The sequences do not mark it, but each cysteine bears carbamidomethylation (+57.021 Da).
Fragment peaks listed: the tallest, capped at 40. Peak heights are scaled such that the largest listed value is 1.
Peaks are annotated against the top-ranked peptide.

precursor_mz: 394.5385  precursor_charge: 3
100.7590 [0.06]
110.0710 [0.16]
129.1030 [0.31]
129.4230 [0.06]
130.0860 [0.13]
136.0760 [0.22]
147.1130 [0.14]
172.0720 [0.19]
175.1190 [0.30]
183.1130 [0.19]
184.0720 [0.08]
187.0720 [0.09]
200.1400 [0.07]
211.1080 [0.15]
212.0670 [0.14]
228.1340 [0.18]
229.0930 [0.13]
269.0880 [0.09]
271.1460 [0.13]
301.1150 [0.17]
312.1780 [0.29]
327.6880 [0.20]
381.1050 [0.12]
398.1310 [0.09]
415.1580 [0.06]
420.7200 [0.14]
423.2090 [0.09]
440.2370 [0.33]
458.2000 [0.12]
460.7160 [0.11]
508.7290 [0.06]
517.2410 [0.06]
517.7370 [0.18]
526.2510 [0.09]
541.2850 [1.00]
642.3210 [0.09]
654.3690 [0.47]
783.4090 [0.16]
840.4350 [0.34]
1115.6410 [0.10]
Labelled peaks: 175.1190: y1, 312.1780: y2, 440.2370: y3, 541.2850: y4, 271.1460: y4^2, 654.3690: y5, 327.6880: y5^2, 783.4090: y6, 840.4350: y7, 420.7200: y7^2, 228.1340: b2, 423.2090: y3-NH3, 526.2510: y9-NH3^2, 211.1080: b2-NH3, 200.1400: a2, 172.0720: internal NG, 187.0720: internal GE, 229.0930: internal NN, 301.1150: internal NGE, 415.1580: internal NNGE, 110.0710: imm(H)
Suggested sequence: LNNGEITQHR [99%]
Modified residues: none
Chemical formula: C48H80N18O17
Intensity explained: 67%
Bond coverage: 8 of 9
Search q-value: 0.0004
From protein: C4b-binding protein alpha chain (C4BPA, P04003)
Residues the ladder does not order: L1-N2

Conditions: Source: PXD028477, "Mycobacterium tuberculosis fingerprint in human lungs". Species in the dataset: Homo sapiens and Mycobacterium tuberculosis H37Rv. Conditions of this sample: material: exhaled breath condensate; extract: total protein, trypsin digest. Protease for the digest: trypsin. Measurements were performed with Q Exactive HF-X as the instrument.